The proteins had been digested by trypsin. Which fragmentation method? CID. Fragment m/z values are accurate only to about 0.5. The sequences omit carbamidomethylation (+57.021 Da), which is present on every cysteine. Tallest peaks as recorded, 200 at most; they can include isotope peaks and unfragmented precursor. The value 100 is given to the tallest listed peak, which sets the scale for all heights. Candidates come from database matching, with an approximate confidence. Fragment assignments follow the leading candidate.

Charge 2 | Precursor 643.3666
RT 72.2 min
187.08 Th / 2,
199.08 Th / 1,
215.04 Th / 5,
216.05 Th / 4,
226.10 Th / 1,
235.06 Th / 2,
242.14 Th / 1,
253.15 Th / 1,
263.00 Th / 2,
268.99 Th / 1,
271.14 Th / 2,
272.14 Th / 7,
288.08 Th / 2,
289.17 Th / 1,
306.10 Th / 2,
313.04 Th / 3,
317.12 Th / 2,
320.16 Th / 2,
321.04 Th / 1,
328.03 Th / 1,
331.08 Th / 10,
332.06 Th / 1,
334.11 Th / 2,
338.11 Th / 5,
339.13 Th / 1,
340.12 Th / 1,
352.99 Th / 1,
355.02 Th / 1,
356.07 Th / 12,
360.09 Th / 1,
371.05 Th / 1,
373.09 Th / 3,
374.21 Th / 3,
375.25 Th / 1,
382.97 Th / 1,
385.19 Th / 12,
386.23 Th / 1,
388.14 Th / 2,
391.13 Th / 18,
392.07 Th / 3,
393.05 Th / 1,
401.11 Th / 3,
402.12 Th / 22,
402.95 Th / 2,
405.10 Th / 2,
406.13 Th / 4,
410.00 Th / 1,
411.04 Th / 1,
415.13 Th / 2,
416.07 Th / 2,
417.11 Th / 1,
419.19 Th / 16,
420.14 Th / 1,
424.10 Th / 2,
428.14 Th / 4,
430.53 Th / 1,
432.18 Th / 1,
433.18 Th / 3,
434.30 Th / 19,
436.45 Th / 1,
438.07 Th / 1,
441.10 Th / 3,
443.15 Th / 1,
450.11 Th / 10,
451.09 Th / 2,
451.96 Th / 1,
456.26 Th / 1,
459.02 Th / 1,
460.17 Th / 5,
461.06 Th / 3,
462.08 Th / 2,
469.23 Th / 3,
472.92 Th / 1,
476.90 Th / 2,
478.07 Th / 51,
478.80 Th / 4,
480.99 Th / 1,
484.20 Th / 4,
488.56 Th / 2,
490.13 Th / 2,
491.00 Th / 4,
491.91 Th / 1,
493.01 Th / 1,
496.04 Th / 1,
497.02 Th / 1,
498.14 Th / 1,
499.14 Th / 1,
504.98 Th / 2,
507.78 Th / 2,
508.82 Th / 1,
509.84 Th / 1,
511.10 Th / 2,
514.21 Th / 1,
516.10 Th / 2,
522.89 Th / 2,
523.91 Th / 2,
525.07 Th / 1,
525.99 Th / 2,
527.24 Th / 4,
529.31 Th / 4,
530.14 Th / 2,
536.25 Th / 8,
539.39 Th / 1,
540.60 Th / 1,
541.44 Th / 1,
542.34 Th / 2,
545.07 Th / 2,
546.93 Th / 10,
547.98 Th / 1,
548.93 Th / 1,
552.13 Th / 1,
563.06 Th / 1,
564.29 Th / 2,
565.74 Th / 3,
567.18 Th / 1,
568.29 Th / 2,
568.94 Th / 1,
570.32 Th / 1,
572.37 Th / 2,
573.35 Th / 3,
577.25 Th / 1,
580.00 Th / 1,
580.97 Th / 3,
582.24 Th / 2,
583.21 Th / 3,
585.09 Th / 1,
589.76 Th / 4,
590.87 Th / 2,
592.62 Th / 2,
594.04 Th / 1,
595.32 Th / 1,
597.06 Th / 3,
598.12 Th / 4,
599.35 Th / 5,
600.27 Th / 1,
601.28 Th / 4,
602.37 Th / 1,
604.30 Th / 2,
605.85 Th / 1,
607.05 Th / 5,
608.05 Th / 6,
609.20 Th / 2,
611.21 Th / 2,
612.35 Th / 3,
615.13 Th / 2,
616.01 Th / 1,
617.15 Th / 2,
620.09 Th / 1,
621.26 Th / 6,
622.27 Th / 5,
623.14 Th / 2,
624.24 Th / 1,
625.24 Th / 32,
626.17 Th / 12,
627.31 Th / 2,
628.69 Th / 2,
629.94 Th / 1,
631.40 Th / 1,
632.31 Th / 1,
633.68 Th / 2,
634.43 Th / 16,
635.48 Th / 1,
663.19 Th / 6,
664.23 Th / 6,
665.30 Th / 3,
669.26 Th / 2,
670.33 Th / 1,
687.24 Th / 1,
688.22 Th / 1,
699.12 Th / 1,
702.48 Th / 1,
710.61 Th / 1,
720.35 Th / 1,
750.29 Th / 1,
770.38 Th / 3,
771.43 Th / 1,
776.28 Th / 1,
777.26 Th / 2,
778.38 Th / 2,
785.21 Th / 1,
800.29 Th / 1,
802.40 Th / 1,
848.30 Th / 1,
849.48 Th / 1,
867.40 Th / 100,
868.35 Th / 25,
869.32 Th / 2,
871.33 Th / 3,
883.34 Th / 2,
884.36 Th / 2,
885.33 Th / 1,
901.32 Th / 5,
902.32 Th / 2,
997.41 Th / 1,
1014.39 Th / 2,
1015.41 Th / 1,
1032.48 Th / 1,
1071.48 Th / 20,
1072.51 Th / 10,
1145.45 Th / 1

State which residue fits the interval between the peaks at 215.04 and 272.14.
The spacing comes out at 57.10. That corresponds to glycine (G), residue mass 57.02.

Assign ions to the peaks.
187.08 [a2], 215.04 [b2], 271.14 [y2-NH3], 272.14 [b3], 288.08 [y2], 385.19 [y3], 386.23 [y3 iso1], 391.13 [a4], 401.11 [b4-H2O], 402.12 [b4-NH3], 402.95 [b4-NH3 iso1], 419.19 [b4], 420.14 [b4 iso1], 434.30 [y8++], 484.20 [y4], 536.25 [y10++], 599.35 [b6-H2O], 600.27 [b6-H2O iso1], 634.43 [prec-H2O++], 770.38 [y7], 771.43 [y7 iso1], 867.40 [y8], 868.35 [y8 iso1], 883.34 [b9-H2O], 884.36 [b9-NH3], 885.33 [b9-NH3 iso1], 1071.48 [y10], 1072.51 [y10 iso1]

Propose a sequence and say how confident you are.
  TIGFPTANVPLR (99%)

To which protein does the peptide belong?
Bifunctional riboflavin kinase/FMN adenylyltransferase (ribF, P0AG42), residues 204 to 215.

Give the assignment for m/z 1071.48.
The peak at m/z 1071.48 is the ion y10, which here means the last 10 residues (GFPTANVPLR), charge 1+.

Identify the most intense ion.
The peak at m/z 867.40 is the ion y8, which here means the last 8 residues (PTANVPLR), charge 1+.

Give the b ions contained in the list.
b2, b3 and b4.